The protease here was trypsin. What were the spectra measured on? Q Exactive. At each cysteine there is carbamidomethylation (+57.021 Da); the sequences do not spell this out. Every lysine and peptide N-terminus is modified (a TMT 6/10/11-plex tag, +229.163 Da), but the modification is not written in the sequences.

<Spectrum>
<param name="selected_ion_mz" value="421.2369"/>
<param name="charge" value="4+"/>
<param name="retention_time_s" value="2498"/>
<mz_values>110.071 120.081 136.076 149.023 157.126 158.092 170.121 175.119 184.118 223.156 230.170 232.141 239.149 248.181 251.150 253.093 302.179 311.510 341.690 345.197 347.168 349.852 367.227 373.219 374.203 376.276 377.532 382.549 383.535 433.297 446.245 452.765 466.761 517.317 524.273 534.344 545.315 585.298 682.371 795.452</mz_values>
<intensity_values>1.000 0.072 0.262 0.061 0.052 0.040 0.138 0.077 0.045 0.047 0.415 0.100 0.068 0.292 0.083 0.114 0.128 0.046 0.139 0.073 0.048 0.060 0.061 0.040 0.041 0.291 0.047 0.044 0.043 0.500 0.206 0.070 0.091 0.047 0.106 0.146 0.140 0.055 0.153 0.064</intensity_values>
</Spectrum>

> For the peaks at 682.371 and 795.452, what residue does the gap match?
The observed gap, 113.081, agrees with the residue mass of leucine or isoleucine (L/I), 113.084.

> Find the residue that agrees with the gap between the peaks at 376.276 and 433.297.
The residue matching the gap of 57.021 is glycine (G), residue mass 57.021.

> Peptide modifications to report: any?
None.

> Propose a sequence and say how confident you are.
DTVHIHDTTGK
Estimated probability: 99%

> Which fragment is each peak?
H immonium 110.071; internal-HI-CO 223.156; tag ion 230.170; internal-HI 251.150; internal-HD 253.093; b(6)^3 311.510; b(4)^2 341.690; b(1) 345.197; b(7)^3 349.852; y(1) 376.276; b(8)^3 383.535; y(2) 433.297; b(2) 446.245; b(6)^2 466.761; a(3) 517.317; b(7)^2 524.273; y(3) 534.344; b(3) 545.315; b(4) 682.371; b(5) 795.452